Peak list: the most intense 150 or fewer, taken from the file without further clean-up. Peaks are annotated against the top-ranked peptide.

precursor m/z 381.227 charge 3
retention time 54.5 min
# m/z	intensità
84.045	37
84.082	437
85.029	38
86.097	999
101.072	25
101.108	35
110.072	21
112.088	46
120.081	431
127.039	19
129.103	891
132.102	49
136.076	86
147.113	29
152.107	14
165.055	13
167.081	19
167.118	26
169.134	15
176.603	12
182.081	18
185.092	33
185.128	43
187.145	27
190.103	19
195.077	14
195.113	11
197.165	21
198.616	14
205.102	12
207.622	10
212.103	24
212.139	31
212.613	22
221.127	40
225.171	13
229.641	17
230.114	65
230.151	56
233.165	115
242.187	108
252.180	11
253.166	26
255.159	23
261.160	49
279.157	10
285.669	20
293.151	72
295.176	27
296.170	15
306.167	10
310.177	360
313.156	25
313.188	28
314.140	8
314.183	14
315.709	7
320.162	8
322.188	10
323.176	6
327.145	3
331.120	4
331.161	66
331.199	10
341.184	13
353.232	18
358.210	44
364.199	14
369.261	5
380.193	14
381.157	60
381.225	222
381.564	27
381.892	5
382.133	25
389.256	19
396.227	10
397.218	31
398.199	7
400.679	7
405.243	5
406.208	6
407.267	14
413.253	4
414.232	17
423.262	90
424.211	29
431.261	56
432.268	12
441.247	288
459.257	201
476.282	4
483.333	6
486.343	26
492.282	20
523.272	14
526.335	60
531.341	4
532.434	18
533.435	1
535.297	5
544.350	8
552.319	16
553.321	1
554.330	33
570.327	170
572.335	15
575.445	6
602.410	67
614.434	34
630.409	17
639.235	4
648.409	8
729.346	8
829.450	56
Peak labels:
m/z 86.097: imm(L/I)
m/z 84.082: imm(K-NH3)
m/z 120.081: imm(F)
m/z 310.177: y2
m/z 441.247: b4-H2O
m/z 381.225: prec^3
m/z 459.257: b4
m/z 570.327: y4
m/z 233.165: int. IF-CO
m/z 242.187: int. LK
m/z 423.262: y3
m/z 136.076: imm(Y)
m/z 293.151: y2-NH3
m/z 331.161: int. TQT
m/z 230.114: int. TQ
m/z 230.151: b2
m/z 431.261: a4
m/z 261.160: int. IF
m/z 358.210: b3
m/z 221.127: b4-H2O^2
m/z 84.045: imm(Q-NH3)
m/z 101.108: a1
m/z 554.330: b5-H2O
m/z 212.139: b2-H2O
m/z 101.072: imm(Q)
m/z 212.103: int. TQ-H2O
m/z 285.669: y4^2
m/z 389.256: int. FLK
m/z 182.081: y1
m/z 552.319: y4-H2O
m/z 341.184: b3-NH3
m/z 432.268: a4 isotope
m/z 553.321: y4-H2O isotope
Rank 1: KTQTIFLKY
How sure: 99%
Modifications: none
Share of listed intensity explained: 64%
Organism: Homo sapiens
Precursor neutral mass: 1140.659 Da
Order taken from the database: K1-T2

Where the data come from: Material from Homo sapiens was analysed. Sample details: extract: MHC class I immunoprecipitated peptides. Digestion enzyme: none used. For these measurements the instrument was orbitrap.